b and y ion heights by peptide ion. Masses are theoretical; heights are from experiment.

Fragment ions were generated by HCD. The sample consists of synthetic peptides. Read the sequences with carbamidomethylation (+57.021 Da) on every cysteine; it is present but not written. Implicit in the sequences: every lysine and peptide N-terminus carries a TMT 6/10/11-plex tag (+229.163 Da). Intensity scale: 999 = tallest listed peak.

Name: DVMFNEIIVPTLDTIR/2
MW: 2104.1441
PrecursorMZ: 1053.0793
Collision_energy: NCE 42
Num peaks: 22
175.119 370 y1
288.203 80 y2
345.197 999 b1
389.251 589 y3
444.266 509 b2
504.278 60 y4
575.306 430 b3
617.362 30 y5
722.374 170 b4
815.462 190 y7
836.417 180 b5
914.531 70 y8
965.460 360 b6
1027.615 60 y9
1078.544 120 b7
1140.699 50 y10
1191.628 40 b8
1269.741 20 y11
1290.697 10 b9
1383.784 20 y12
1530.853 20 y13
1661.893 10 y14

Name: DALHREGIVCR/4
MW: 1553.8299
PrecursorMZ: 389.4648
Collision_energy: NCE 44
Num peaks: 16
175.119 320 y1
274.831 30 b5+++
333.692 30 b4++
335.150 330 y2
345.197 999 b1
411.743 70 b5++
416.234 529 b2
434.218 220 y3
445.237 30 y7++
476.264 50 b6++
504.775 90 b7++
513.767 70 y8++
529.318 230 b3
604.324 50 y5
666.377 50 b4
733.366 60 y6

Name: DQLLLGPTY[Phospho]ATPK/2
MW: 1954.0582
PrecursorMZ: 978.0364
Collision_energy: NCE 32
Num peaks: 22
345.197 220 b1
376.276 150 y1
473.256 240 b2
473.328 999 y2
543.775 20 y7++
572.286 10 y8++
574.376 170 y3
586.340 480 b3
645.413 80 y4
699.424 689 b4
812.508 679 b5
869.529 310 b6
888.443 40 y5
989.491 20 y6
1067.630 20 b8
1086.543 190 y7
1143.565 380 y8
1256.649 170 y9
1310.660 20 b9
1369.733 70 y10
1381.697 30 b10
1482.744 60 b11

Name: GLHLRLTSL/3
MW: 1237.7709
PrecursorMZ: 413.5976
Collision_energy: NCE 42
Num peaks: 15
110.071 999 immonium H
132.102 260 y1
219.134 80 y2
269.171 240 b3++
287.192 619 b1
325.713 40 b4++
400.276 789 b2
403.764 350 b5++
460.306 40 b6++
510.829 20 b7++
537.335 360 b3
589.367 130 y5
650.419 70 b4
702.451 70 y6
839.510 10 y7

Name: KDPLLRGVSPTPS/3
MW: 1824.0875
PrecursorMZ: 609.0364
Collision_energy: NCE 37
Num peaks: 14
203.103 639 y2
294.218 30 b1++
351.731 999 b2++
456.800 30 b4++
513.342 20 b5++
587.428 20 b1
591.392 30 b6++
619.903 10 b7++
669.437 20 b8++
702.455 190 b2
712.953 80 b9++
761.479 20 b10++
812.003 90 b11++
1123.647 120 y11

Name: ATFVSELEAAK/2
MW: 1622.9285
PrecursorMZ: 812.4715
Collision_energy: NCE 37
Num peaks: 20
301.207 749 b1
376.276 829 y1
402.255 769 b2
447.313 549 y2
518.350 739 y3
549.323 999 b3
647.393 420 y4
648.392 799 b4
735.424 340 b5
760.477 380 y5
864.466 619 b6
889.519 160 y6
976.551 559 y7
977.551 549 b7
1075.620 220 y8
1106.593 410 b8
1177.630 210 b9
1222.688 130 y9
1248.667 110 b10
1323.736 140 y10

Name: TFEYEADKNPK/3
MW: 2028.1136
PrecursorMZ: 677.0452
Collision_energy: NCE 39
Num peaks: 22
331.218 260 b1
376.276 160 y1
472.818 699 y4++
473.328 999 y2
478.286 120 b2
530.332 50 y5++
565.850 150 y6++
587.371 130 y3
607.329 280 b3
630.372 70 y7++
711.903 90 y8++
721.882 50 b8++
770.392 100 b4
776.425 40 y9++
778.904 120 b9++
849.959 90 y10++
899.435 140 b5
944.629 30 y4
970.472 50 b6
1059.656 20 y5
1085.499 200 b7
1130.693 20 y6